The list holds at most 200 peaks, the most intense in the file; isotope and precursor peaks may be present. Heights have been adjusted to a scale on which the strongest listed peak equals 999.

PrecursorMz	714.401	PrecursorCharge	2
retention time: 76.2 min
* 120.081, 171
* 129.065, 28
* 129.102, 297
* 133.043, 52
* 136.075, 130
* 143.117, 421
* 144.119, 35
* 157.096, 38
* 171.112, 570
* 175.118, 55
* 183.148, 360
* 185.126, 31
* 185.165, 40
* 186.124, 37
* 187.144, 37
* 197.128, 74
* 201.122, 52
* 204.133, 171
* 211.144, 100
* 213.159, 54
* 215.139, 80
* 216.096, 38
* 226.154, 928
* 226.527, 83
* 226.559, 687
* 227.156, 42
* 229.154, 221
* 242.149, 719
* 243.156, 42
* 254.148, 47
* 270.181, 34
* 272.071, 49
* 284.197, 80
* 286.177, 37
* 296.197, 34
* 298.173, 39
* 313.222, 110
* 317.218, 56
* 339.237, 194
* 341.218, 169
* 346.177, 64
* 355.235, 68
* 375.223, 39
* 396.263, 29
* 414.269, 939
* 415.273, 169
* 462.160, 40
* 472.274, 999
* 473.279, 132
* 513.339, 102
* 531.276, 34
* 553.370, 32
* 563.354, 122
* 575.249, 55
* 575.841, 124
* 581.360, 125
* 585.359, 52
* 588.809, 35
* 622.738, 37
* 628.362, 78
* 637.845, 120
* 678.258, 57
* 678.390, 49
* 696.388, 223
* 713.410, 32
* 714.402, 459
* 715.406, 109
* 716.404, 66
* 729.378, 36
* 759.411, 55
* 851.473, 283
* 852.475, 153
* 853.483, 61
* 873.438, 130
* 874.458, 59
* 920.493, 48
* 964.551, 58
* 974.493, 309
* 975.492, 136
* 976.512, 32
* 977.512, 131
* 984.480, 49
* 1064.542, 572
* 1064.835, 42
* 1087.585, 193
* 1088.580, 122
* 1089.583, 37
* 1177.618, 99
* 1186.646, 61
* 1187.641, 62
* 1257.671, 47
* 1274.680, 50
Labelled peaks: 204.133 y2 +GK | 317.218 y3 +L | 414.269 y4 +P | 513.339 y5 +V | 628.362 y6 +D | 759.411 y7 +M | 873.438 y8 +N | 974.493 y9 +T | 1087.585 y10 +L | 1186.646 y11 +V | 1257.671 y12 +A | 171.112 b2 +AV | 242.149 b3 +A | 341.218 b4 +V | 129.102 y1-H2O | 186.124 y2-H2O | 143.117 a2 | 313.222 a4 | 270.181 VAV internal | 284.197 AVL internal | 462.160 TNMD internal | 144.119 a2 isotope | 415.273 y4 isotope | 975.492 y9 isotope | 1088.580 y10 isotope | 1089.583 y10 2nd isotope | 1187.641 y11 isotope
Peptide call: AVAVLTNMDVPLGK 0.99
Cleavages seen: 11 of 13 | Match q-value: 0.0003 | Protein: Pyrimidine-nucleoside phosphorylase (deoA, A0ABX5QTC5) | Location: 232-245 | Species: Fervidobacterium changbaicum | Measured neutral mass: 1426.787 Da

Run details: The sample analysed here came from Fervidobacterium changbaicum. Comparative shotgun proteomics of the thermophilic bacterium Fervidobacterium changbaicum CBS-1 grown anaerobically on chicken feather or glucose as sole carbon source. Cellular proteome and exoproteome were analysed to find enzymes involved in feather keratin degradation. Proteolysis was carried out with trypsin. MS instrument: Orbitrap Exploris 480.